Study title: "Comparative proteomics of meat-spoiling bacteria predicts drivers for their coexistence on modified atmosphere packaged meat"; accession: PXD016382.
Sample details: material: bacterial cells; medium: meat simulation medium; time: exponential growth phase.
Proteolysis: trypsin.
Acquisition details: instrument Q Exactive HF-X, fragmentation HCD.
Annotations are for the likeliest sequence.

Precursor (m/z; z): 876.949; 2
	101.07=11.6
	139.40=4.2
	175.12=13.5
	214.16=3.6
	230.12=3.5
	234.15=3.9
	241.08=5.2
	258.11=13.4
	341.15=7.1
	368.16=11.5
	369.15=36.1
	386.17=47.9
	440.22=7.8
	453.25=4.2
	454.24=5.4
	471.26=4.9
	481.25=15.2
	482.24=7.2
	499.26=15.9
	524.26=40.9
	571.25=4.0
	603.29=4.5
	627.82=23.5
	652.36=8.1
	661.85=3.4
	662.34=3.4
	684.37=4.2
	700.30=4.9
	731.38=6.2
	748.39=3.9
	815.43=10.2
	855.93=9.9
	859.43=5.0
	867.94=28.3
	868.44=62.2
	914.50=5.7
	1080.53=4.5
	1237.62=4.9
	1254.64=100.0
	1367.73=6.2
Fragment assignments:
mz,ion
175.12,y(1) +R
524.26,y(4) +PHD
652.36,y(5) +K
815.43,y(6) +Y
914.50,y(7) +V
1254.64,y(10) +PNE
627.82,y(10)^2+
1367.73,y(11) +I
684.37,y(11)^2+
748.39,y(12)^2+ +Q
258.11,b(2) +QE
386.17,b(3) +Q
499.26,b(4) +I
1237.62,y(10)-NH3
241.08,b(2)-NH3
368.16,b(3)-H2O
369.15,b(3)-NH3
481.25,b(4)-H2O
482.24,b(4)-NH3
101.07,a(1)
230.12,a(2)
471.26,a(4)
867.94,p-H2O^2+
868.44,p-NH3^2+
341.15,int PNE
440.22,int PNEV
453.25,int QIPN
454.24,int IPNE
603.29,int PNEVY
731.38,int PNEVYK
Putative IDs:
* QEQIPNEVYKPHDR	99%
Mods: none; Molecular formula: C76H117N23O25; Matched intensity: 92%; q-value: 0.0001; Order not fixed by the main ion series: Q1-E2, P5-E7, P11-D13